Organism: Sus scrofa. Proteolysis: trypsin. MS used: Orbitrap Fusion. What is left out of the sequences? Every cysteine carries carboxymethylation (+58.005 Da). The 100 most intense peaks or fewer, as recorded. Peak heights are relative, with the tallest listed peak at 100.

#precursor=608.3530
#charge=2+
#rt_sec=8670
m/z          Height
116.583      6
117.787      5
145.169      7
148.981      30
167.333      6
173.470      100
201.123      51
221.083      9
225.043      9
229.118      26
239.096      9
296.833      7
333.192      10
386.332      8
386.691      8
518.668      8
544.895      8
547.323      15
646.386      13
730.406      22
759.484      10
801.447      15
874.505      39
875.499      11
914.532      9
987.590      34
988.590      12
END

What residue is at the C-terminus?
Residue: lysine (K).

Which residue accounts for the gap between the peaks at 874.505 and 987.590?
Measured gap 113.085 versus residue mass 113.084: a match to leucine or isoleucine (L/I).

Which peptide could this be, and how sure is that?
DLIDLVTLWK [very strong, 99%]

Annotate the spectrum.
* 333.192 = y2
* 547.323 = y4
* 646.386 = y5
* 759.484 = y6
* 874.505 = y7
* 987.590 = y8
* 229.118 = b2
* 201.123 = a2
* 988.590 = y8 M+1

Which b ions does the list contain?
b2.

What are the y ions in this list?
y2, y4, y5, y6, y7 and y8.

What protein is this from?
F-box protein 6 (FBXO6, A0A8D1R6M5), residues 39 to 48; it is shared, with other genes numbering 7.

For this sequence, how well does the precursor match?
+0.3 ppm, based on a calculated m/z of 608.3528.